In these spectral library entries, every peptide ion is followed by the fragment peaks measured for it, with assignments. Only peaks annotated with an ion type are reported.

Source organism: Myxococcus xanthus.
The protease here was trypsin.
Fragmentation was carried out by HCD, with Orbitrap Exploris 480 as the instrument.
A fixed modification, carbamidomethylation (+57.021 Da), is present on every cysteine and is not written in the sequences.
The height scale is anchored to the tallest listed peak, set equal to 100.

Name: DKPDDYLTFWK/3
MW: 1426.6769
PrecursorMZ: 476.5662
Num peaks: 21
291.158 5 y4(2+)
306.161 5 FW-CO internal
315.182 4 y2-H2O
316.165 9 y2-NH3
328.114 29 PDD internal
333.192 62 y2
334.154 6 FW internal
456.210 6 b4
480.260 30 y3
491.175 19 PDDY internal
553.227 7 b5-H2O
571.235 47 b5
581.309 100 y4
583.776 10 y9-H2O(2+)
676.383 10 y5-H2O
694.394 28 y5
706.307 6 a6
716.288 7 b6-H2O
717.267 11 b6-NH3
734.298 50 b6
847.386 6 b7
Assignment confidence: 99%

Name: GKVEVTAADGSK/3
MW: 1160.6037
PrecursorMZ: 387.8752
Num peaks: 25
267.183 16 b3-H2O
273.156 6 y3-H2O
274.637 5 y6(2+)
285.196 11 b3
291.167 79 y3
298.674 9 b6-H2O(2+)
307.679 11 b6(2+)
325.163 5 y7(2+)
328.187 8 VEV internal
381.872 10 p-H2O(3+)
396.226 13 b4-H2O
406.194 63 y4
414.236 46 b4
459.221 8 y5-H2O
477.230 100 y5
485.310 11 a5
495.295 10 b5-H2O
513.305 39 b5
530.257 5 y6-H2O
548.268 99 y6
596.343 21 b6-H2O
614.354 10 b6
649.316 33 y7
667.381 6 b7-H2O
685.386 10 b7
Assignment confidence: 99%